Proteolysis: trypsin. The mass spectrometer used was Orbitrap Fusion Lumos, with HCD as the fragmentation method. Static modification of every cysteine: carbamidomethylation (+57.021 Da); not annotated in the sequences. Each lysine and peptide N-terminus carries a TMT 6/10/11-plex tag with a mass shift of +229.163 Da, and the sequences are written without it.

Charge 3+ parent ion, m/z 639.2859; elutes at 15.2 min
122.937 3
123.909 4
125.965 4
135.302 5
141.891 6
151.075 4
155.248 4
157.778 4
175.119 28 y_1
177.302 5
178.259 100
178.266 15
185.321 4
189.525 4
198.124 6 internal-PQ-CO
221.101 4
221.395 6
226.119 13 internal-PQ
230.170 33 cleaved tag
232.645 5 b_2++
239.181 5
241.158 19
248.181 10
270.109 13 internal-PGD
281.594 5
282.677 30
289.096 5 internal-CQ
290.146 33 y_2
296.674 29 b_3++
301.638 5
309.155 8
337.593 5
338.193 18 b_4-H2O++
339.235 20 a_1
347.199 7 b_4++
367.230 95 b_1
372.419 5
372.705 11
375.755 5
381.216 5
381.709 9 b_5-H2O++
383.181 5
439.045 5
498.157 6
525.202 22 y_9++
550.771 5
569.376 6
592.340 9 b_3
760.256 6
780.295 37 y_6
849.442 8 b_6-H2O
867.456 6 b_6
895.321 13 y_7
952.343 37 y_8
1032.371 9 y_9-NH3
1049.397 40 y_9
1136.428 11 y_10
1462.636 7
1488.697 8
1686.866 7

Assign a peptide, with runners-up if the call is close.
HPQTSSPGDSCQDDR - 0.99

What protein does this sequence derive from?
Erbin (Erbin, A0A8C2MEX1), residues 1255 to 1269 (shared; other genes: 1).

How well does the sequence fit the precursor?
The error is +1.5 ppm relative to the theoretical m/z of 639.2849.

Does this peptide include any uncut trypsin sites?
None.

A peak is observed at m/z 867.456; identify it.
m/z: 867.456 | Ion: b_6 | Description: the first 6 residues (HPQTSS), charge 1+